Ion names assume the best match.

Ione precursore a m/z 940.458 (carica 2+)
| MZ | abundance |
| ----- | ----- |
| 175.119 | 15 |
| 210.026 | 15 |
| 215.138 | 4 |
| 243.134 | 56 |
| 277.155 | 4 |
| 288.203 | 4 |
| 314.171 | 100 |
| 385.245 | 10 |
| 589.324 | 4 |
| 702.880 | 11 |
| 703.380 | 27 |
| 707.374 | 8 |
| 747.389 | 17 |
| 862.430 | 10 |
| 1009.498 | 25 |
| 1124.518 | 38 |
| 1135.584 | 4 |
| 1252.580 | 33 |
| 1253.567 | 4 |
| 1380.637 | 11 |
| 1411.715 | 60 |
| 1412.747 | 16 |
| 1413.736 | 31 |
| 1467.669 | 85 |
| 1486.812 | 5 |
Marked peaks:
y1: 175.119
a2: 215.138
b2: 243.134
y2: 288.203
b3: 314.171
y5: 589.324
y7: 747.389
y8: 862.430
y9: 1009.498
y10: 1124.518
y11: 1252.580
y12: 1380.637
y13: 1467.669
Proposed peptide: IEAVSQQDFDSATAELR, very strong, 99%
Monoisotopic mass: 1878.8959 Da | Share of listed intensity explained: 67% | Bond coverage: 12 of 16 | Source protein: Multidrug efflux RND membrane fusion protein MexC (mexC, Q88J32) | Measured neutral mass: 1878.901 Da | Stretches of unproven order: I1-E2, S11-A12, T13-E15

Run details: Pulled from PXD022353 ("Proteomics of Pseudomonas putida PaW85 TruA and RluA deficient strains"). The material is from Pseudomonas putida KT2440. Sample conditions: strain: PaW85 (KT2440 isogenic); material: whole cells; genotype: wild type; medium: M9 glucose + casamino acids; time: mid-log phase. Peptides were produced with trypsin as the protease. The measurements were made on LTQ Orbitrap XL.